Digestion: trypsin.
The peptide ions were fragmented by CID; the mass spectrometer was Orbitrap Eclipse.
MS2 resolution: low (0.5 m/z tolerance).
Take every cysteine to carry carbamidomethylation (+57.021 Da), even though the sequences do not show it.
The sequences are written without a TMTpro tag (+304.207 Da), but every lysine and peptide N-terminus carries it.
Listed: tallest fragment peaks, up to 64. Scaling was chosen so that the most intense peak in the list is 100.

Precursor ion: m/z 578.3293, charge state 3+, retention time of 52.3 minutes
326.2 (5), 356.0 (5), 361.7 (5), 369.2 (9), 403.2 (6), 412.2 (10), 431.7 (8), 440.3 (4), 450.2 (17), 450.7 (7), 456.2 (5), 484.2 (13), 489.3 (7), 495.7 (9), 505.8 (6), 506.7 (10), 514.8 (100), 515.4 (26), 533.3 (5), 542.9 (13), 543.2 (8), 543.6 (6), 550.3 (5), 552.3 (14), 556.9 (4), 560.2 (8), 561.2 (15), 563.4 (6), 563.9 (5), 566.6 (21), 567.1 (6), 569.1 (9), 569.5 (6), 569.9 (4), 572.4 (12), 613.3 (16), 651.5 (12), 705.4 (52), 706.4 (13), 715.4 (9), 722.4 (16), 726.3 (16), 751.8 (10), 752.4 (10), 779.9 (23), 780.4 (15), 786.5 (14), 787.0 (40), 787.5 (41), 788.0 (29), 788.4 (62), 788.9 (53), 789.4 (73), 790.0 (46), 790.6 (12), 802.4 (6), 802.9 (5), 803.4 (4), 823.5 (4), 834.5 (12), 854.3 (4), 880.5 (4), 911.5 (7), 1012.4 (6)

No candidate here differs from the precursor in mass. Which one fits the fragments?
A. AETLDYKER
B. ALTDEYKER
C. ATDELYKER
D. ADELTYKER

(B)
b and y ion matches: 6 for A, 9 for B, 7 for C and 6 for D.

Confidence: confident
Matched peaks:
| m/z | ion |
|---|---|
| 450.2 | y4²⁺ |
| 514.8 | y5²⁺ |
| 489.3 | b2 |
| 705.4 | b4 |
| 834.5 | b5 |
| 715.4 | b7²⁺ |
| 779.9 | b8²⁺ |
| 706.4 | b4 13C |